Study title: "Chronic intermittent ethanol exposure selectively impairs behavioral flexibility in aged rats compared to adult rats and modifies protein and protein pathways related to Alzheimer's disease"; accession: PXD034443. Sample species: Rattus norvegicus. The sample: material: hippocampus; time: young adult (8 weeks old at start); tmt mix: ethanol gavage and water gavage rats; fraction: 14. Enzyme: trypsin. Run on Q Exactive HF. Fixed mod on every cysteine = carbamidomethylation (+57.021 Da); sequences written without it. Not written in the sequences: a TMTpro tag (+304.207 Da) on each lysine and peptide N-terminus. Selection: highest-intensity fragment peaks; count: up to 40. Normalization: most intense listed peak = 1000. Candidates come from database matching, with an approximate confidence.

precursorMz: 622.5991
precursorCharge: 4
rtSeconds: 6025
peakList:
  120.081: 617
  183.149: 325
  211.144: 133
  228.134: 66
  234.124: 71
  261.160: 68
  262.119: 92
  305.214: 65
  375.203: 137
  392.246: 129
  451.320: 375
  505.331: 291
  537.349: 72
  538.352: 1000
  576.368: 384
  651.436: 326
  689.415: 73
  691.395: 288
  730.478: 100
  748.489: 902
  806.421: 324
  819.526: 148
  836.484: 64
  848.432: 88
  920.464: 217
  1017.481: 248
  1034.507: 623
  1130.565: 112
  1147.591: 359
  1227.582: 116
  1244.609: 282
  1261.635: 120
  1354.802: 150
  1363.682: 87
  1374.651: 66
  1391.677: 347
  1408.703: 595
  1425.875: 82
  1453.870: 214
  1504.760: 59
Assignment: SLADDNNLNFLFAPLSK
Match confidence: high, 99%
Modifications: only the fixed ones
Precursor error: +0.3 ppm
Share of listed intensity explained: 92%
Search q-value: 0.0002
Order taken from the database: L11-F12
Peak annotations: 538.352 -> y2; 748.489 -> y4; 1034.507 -> b7; 120.081 -> F immonium; 1408.703 -> b10; 576.368 -> b3; 451.320 -> y1; 1147.591 -> b8; 1391.677 -> b10-NH3; 651.436 -> y3; 183.149 -> internal PL-CO; 806.421 -> b5; 505.331 -> b2; 691.395 -> b4; 1244.609 -> b9-NH3; 1017.481 -> b7-NH3; 920.464 -> b6; 1453.870 -> y10; 819.526 -> y5; 375.203 -> internal LNF; 211.144 -> internal PL; 392.246 -> b1; 1261.635 -> b9; 1130.565 -> b8-NH3; 730.478 -> y4-H2O; 262.119 -> internal NF; 234.124 -> internal NF-CO; 261.160 -> internal FL; 228.134 -> internal NL; 305.214 -> intact tag; 1504.760 -> b11-NH3